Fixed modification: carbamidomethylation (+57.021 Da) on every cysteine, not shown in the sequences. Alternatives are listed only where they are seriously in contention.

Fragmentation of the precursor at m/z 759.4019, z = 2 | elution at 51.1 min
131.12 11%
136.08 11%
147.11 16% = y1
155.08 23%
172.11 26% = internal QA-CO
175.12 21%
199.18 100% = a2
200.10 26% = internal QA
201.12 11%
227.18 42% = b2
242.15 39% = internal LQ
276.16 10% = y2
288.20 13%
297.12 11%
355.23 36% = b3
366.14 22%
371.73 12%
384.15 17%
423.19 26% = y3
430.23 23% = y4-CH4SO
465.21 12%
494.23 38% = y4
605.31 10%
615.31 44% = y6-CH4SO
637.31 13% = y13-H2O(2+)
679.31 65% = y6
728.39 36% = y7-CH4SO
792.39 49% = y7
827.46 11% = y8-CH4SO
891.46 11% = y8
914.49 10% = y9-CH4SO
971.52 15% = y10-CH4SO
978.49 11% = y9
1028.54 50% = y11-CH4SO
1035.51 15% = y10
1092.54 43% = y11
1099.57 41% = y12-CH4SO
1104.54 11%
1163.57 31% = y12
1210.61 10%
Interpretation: LLQAGGSVLGQAM[Oxidation]EK (very high, 99%)
Chemical formula: C64H112N18O22S
Theoretical neutral mass: 1516.7919 Da
Error: -1.8 ppm
Intensity explained: 81%

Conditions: organism=Homo sapiens. Conditions of this sample: clinical group: histologically normal; time: fetal; material: ovary; extract: SDS-PAGE gel protein fractionation; method: gel fractionation, LTQ Orbitrap Velos; fraction: 14. The data were collected using HCD fragmentation.